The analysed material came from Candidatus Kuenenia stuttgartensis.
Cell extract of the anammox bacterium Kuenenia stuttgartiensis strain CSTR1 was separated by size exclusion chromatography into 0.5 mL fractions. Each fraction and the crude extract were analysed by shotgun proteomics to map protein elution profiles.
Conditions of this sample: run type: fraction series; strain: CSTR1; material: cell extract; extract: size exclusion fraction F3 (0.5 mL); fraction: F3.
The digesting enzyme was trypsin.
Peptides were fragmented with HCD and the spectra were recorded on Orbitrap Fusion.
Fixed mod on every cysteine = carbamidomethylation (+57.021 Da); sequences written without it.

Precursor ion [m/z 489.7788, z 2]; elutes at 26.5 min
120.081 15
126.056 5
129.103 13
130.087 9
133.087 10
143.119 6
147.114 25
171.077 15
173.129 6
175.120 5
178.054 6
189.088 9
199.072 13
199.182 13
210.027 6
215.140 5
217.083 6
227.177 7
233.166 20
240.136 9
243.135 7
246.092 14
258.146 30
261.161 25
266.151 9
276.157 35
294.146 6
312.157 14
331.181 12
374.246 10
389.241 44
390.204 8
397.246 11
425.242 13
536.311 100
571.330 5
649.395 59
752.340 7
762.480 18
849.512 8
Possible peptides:
1. ESLLFLEK (high, 99%)
Chemical formula: C46H75N9O14 | Explained intensity: 79% | Stretches of unproven order: none
Assignments:
147.114 → y1+ +K
276.157 → y2+ +E
389.241 → y3+ +L
536.311 → y4+ +F
649.395 → y5+ +L
762.480 → y6+ +L
849.512 → y7+ +S
217.083 → b2+ +ES
129.103 → y1-H2O+
130.087 → y1-NH3+
258.146 → y2-H2O+
199.072 → b2-H2O+
312.157 → b3-H2O+
425.242 → b4-H2O+
189.088 → a2+
199.182 → internal-LL-CO
215.140 → internal-LE-CO
227.177 → internal-LL
233.166 → internal-LF-CO
243.135 → internal-LE
261.161 → internal-LF
374.246 → internal-LLF
390.204 → internal-FLE
120.081 → imm. F